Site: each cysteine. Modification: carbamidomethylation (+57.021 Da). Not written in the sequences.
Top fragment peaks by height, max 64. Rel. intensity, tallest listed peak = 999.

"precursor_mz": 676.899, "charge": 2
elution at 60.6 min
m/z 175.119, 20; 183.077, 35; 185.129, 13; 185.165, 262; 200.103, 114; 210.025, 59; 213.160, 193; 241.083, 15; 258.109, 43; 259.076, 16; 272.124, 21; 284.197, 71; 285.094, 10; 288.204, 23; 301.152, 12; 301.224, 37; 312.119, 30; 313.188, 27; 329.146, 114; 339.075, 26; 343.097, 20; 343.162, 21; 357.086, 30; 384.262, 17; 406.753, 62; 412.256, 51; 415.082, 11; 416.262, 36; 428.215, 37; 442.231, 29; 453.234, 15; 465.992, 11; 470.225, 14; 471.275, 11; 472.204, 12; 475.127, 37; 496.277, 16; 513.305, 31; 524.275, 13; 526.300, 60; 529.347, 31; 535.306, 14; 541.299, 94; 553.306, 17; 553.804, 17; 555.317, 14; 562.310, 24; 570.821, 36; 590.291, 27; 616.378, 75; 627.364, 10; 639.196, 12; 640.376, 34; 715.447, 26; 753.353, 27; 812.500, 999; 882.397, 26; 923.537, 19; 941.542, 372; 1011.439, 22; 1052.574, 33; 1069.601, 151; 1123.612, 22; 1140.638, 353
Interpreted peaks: y1 at 175.119, y2 at 288.204, y3 at 416.262, y4 at 529.347, y5 at 616.378, y6 at 715.447, y7 at 812.500, y7++ at 406.753, y8 at 941.542, y8++ at 471.275, y9 at 1069.601, y9++ at 535.306, y10 at 1140.638, y10++ at 570.821, y11++ at 627.364, b2 at 213.160, b3 at 284.197, b4 at 412.256, b5 at 541.299, y8-H2O at 923.537, y9-NH3 at 1052.574, y9-H2O++ at 526.300, y10-NH3 at 1123.612, y10-NH3++ at 562.310, b5-NH3 at 524.275, a2 at 185.165, a4 at 384.262, a5 at 513.305, internal IA at 185.129, internal AQ at 200.103, internal QE at 258.109, internal IAQ at 313.188, internal AQE at 329.146, internal IAQE at 442.231
Possible peptides:
- VIAQEPVSLQLR (prob. 99%)
Modified residues: none
Formula: C60H105N17O18
Matched intensity: 84%
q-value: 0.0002
From protein: SPFH domain protein (cbdbA831, A0A916KMH1)
Residues: 210-221
Protein's organism: Dehalococcoides mccartyi
Order not shown by the fragments: none

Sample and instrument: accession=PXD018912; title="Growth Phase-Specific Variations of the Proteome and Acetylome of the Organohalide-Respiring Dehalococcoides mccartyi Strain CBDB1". The sample was sourced from Dehalococcoides mccartyi CBDB1. Conditions of this sample: strain: CBDB1; material: cells; medium: carbonate-buffered synthetic medium with acetate, hydrogen and 1,2,3-trichlorobenzene. enzyme=trypsin.